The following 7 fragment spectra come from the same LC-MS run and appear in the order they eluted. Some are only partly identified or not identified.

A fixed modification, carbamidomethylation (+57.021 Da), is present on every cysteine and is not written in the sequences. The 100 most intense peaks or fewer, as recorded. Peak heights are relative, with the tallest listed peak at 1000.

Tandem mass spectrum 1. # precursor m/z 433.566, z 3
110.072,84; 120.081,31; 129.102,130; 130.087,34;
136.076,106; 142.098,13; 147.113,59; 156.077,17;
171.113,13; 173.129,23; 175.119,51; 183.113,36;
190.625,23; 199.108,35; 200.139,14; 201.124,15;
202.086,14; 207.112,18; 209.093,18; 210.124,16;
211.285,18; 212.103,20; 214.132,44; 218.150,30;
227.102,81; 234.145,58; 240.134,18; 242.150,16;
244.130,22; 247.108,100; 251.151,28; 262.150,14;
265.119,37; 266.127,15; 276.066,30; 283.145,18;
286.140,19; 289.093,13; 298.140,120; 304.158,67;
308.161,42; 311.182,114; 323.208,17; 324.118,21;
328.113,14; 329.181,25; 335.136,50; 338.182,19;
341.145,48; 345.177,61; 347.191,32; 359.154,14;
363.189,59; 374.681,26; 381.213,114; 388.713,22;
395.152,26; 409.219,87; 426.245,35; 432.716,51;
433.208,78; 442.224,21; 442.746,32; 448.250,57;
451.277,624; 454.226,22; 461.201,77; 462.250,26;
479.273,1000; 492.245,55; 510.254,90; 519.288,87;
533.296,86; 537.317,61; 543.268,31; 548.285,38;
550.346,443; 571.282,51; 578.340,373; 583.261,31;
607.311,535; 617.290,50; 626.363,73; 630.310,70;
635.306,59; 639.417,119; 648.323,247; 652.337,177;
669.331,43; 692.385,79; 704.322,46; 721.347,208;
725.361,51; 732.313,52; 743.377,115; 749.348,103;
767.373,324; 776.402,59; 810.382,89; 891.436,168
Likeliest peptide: RGPPAVNPEAYK (95%)
Share of listed intensity explained: 53%
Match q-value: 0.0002
Source protein: STI1 domain-containing protein (PPAR00522_LOCUS22116, A0A7S0VN33)
Residues: 431-442
Precursor neutral mass: 1297.676 Da
Peak labels:
- y1, 147.113
- y3, 381.213
- y4, 510.254
- y5, 607.311
- y5^2, 304.158
- y6, 721.347
- b2, 214.132
- b3, 311.182
- b5, 479.273
- b6, 578.340
- b7, 692.385
- y1-H2O, 129.102
- y1-NH3, 130.087
- y4-H2O, 492.245
- y6-NH3, 704.322
- b5-NH3, 462.250
- b7-NH3^2, 338.182
- a5, 451.277
- a6, 550.346
- internal PEA, 298.140
- internal NPE, 341.145
- internal PEAY, 461.201
- immonium Y, 136.076

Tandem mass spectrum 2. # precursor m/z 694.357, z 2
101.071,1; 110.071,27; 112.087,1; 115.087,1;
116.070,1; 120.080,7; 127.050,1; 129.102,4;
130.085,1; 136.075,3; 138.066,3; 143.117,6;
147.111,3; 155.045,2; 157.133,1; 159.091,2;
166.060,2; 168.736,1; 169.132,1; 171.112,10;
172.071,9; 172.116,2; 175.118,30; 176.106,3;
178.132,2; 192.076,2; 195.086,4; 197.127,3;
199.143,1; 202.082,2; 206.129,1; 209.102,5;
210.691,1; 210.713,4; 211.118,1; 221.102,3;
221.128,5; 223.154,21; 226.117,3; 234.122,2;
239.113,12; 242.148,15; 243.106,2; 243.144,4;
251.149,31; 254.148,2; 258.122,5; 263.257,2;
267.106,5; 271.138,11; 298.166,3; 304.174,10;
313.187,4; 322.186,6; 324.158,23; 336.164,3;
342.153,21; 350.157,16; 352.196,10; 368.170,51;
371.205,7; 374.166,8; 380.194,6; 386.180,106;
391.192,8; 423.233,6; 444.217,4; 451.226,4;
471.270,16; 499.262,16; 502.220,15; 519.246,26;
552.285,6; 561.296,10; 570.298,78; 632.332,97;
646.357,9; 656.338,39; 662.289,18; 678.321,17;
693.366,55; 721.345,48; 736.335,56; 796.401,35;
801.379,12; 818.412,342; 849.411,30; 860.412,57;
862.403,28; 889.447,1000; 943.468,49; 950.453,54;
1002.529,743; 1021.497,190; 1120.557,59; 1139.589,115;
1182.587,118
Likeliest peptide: FTHLAWIQTDR (99%)
Share of listed intensity explained: 73%
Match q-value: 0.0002
Precursor neutral mass: 1386.699 Da
Peak labels:
- y1, 175.118
- y3, 391.192
- y4, 519.246
- y5, 632.332
- y6, 818.412
- y7, 889.447
- y8, 1002.529
- y9, 1139.589
- b3, 386.180
- b4, 499.262
- b5, 570.298
- y3-NH3, 374.166
- y4-NH3, 502.220
- y6-NH3, 801.379
- y9-H2O^2, 561.296
- b3-H2O, 368.170
- b5-H2O, 552.285
- a2, 221.128
- a4, 471.270
- internal TH-CO, 211.118
- internal TH-H2O, 221.102
- internal HL-CO, 223.154
- internal TH, 239.113
- internal IQ, 242.148
- internal HL, 251.149
- internal AW, 258.122
- internal HLA, 322.186
- internal THL, 352.196
- internal LAW, 371.205
- internal THLA, 423.233
- immonium Q, 101.071
- immonium H, 110.071
- immonium R-NH3, 112.087
- immonium F, 120.080
- immonium W, 159.091

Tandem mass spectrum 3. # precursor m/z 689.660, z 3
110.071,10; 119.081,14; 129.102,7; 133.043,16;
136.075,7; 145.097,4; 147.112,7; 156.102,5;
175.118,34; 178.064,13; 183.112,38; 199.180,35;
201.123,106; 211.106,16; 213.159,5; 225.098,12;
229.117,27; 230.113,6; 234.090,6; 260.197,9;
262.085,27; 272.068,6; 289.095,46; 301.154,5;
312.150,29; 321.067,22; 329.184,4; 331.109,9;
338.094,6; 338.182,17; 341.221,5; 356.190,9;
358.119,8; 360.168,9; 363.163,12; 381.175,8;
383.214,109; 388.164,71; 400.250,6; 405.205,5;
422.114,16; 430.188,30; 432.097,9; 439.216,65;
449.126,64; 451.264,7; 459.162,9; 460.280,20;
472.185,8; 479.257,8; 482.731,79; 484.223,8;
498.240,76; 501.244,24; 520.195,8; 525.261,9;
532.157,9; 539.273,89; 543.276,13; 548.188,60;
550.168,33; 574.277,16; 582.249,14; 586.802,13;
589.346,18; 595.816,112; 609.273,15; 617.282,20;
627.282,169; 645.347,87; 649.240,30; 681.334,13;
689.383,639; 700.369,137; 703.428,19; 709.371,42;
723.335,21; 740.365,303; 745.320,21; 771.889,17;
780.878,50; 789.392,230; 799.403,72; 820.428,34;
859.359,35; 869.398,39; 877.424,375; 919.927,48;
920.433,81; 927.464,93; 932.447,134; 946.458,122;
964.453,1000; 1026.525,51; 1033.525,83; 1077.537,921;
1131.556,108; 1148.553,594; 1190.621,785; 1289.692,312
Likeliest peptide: EVTCCQVIISHIEDAHR (99%)
Share of listed intensity explained: 69%
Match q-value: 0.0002
Source protein: pyruvate decarboxylase (PPAR00522_LOCUS19080, A0A7S0VED7)
Residues: 132-148
Precursor neutral mass: 2065.958 Da
Peak labels:
- y1, 175.118
- y3, 383.214
- y4, 498.240
- y5, 627.282
- y6, 740.365
- y7, 877.424
- y7^2, 439.216
- y8, 964.453
- y8^2, 482.731
- y9, 1077.537
- y9^2, 539.273
- y10, 1190.621
- y10^2, 595.816
- y11, 1289.692
- y11^2, 645.347
- y12^2, 709.371
- y13^2, 789.392
- y15^2, 919.927
- b2, 229.117
- y5-H2O, 609.273
- y6-NH3, 723.335
- y12-H2O^2, 700.369
- y13-NH3^2, 780.878
- b2-H2O, 211.106
- b3-H2O, 312.150
- b4-H2O, 472.185
- a2, 201.123
- internal VI, 213.159
- internal SH, 225.098
- internal TC-CO, 234.090
- internal TC, 262.085
- internal CQ, 289.095
- internal CC, 321.067
- internal ISH, 338.182
- internal CQV, 388.164
- internal TCC, 422.114
- internal CCQ, 449.126
- internal IISH, 451.264
- internal CQVI, 501.244
- internal TCCQ, 550.168
- immonium H, 110.071
- immonium C(cam), 133.043
- y15^2 M+1, 920.433

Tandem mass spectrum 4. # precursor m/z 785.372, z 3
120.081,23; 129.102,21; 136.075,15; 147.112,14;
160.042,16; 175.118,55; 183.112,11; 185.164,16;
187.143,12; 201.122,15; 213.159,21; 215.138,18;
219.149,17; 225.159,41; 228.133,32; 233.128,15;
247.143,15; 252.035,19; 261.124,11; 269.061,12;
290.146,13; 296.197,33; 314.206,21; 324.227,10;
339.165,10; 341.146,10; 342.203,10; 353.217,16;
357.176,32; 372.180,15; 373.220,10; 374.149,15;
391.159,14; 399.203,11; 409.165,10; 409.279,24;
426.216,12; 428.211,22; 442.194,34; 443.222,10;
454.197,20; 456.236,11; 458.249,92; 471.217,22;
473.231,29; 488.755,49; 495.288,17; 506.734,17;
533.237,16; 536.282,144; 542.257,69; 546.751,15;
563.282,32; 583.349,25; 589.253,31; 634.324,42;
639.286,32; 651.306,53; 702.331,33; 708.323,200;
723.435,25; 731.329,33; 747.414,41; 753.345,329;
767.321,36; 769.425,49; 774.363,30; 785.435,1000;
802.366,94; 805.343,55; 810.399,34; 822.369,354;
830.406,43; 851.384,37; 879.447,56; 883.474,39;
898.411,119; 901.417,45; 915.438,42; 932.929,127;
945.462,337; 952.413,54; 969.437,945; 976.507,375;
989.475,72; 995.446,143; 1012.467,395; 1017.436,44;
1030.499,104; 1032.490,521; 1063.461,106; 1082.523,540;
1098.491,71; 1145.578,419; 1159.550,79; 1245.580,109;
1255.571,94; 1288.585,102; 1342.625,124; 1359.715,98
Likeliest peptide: LNENPSKDNPYLFNGDFVDR (99%)
Share of listed intensity explained: 42%
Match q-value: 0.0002
Source protein: protein-serine/threonine phosphatase (PPAR00522_LOCUS8211, A0A7S0V1I2)
Residues: 295-314
Precursor neutral mass: 2353.094 Da
Peak labels:
- y1, 175.118
- y2, 290.146
- y4, 536.282
- y5, 651.306
- y6, 708.323
- y7, 822.369
- y8, 969.437
- y9, 1082.523
- y10, 1245.580
- y11, 1342.625
- b2, 228.133
- b3, 357.176
- b4, 471.217
- b8, 898.411
- b9, 1012.467
- b9^2, 506.734
- y3-NH3, 372.180
- y7-NH3, 805.343
- y8-NH3, 952.413
- b3-H2O, 339.165
- b4-NH3, 454.197
- b9-NH3, 995.446
- b10-NH3^2, 546.751
- b11-NH3, 1255.571
- a4, 443.222
- internal FV-CO, 219.149
- internal PY-CO, 233.128
- internal FV, 247.143
- internal PY, 261.124
- internal ENP, 341.146
- internal PSKD, 428.211
- internal PSKDN, 542.257
- immonium F, 120.081
- immonium Y, 136.075

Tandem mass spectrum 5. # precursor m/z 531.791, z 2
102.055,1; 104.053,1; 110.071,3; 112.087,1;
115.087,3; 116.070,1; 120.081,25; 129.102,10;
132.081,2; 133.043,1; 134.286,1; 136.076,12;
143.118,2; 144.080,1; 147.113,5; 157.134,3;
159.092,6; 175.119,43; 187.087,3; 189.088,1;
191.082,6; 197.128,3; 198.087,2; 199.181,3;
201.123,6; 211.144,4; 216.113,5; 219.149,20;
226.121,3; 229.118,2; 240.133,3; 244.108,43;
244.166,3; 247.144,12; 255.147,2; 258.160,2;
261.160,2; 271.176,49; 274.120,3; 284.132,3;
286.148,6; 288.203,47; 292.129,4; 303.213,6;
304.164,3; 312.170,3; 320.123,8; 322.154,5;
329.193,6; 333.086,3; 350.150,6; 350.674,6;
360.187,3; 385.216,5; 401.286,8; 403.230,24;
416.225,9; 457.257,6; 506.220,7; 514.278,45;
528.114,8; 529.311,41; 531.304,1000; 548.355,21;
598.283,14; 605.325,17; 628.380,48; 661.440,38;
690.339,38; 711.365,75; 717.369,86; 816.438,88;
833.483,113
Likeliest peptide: FVVWGADIR (60%)
Precursor neutral mass: 1061.567 Da
Peak labels:
- y1, 175.119
- y2, 288.203
- y3, 403.230
- y6, 717.369
- y7, 816.438
- b2, 247.144
- y2-NH3, 271.176
- y3-H2O, 385.216
- y6-NH3^2, 350.674
- b4-H2O, 514.278
- a2, 219.149
- internal DI-CO, 201.123
- internal WG-CO, 216.113
- internal DI, 229.118
- internal WG, 244.108
- immonium R-NH3, 112.087
- immonium F, 120.081
- immonium W, 159.092

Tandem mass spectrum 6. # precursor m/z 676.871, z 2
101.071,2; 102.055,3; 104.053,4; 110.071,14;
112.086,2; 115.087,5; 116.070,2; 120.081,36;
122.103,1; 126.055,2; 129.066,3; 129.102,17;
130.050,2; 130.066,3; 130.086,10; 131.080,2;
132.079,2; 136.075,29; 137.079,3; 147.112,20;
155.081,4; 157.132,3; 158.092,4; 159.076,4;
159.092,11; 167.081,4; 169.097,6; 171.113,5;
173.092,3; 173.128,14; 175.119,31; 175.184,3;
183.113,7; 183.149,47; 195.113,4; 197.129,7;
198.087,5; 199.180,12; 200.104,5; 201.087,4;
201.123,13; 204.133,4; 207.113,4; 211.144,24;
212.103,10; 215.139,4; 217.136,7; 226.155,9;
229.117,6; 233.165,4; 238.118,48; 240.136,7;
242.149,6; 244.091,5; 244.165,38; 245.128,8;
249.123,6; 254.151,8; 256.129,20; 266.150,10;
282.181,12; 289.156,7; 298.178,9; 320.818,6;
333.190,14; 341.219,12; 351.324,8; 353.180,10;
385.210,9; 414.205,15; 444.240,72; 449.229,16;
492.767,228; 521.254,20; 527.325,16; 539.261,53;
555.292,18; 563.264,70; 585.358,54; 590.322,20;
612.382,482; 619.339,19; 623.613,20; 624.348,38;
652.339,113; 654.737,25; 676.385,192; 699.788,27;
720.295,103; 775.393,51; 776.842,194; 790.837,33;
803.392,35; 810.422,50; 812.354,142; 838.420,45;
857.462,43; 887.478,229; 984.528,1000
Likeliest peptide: ASPLPPASWLWK (70%)
Precursor neutral mass: 1351.727 Da
Peak labels:
- y1, 147.112
- y2, 333.190
- y7, 887.478
- y7^2, 444.240
- y8, 984.528
- y8^2, 492.767
- b2, 159.076
- b3, 256.129
- y1-H2O, 129.102
- y1-NH3, 130.086
- b3-H2O, 238.118
- a2, 131.080
- internal PA, 169.097
- internal PL-CO, 183.149
- internal PP, 195.113
- internal PL, 211.144
- internal PPA, 266.150
- internal SPL, 298.178
- internal PPAS, 353.180
- internal PPASW, 539.261
- internal PASWL, 555.292
- internal PPASWL, 652.339
- immonium W, 159.092

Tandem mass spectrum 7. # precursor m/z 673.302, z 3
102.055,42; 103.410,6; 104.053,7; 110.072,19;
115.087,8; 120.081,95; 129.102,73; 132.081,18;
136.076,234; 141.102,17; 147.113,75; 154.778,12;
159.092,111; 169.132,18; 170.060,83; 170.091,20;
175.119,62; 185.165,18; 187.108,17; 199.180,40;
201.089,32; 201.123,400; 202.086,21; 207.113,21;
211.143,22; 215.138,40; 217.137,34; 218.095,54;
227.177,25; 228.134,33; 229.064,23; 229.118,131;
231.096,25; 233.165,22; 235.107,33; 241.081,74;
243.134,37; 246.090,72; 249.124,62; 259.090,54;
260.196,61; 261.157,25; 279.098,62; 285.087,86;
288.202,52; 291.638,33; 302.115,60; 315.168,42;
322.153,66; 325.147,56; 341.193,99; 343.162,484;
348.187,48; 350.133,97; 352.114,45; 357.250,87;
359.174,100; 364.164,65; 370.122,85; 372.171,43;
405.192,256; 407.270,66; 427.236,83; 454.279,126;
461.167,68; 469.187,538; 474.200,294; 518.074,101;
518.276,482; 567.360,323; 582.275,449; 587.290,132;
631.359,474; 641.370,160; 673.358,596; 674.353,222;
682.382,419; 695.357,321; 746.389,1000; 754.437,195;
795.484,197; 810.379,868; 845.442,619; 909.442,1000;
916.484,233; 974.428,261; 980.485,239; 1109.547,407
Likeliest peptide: none found
Precursor neutral mass: 2016.884 Da

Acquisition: Species of origin: Polytomella sp. SAG 198.80. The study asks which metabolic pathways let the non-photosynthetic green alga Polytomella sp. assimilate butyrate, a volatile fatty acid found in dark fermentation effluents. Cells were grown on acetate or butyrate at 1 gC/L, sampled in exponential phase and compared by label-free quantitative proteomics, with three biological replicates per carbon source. Sample details: strain: SAG 198.80; material: cells; medium: HBP medium with butyrate (1 gC/L); time: exponential growth phase. Digestion of the proteins employed trypsin. The peptides were measured on Q Exactive HF.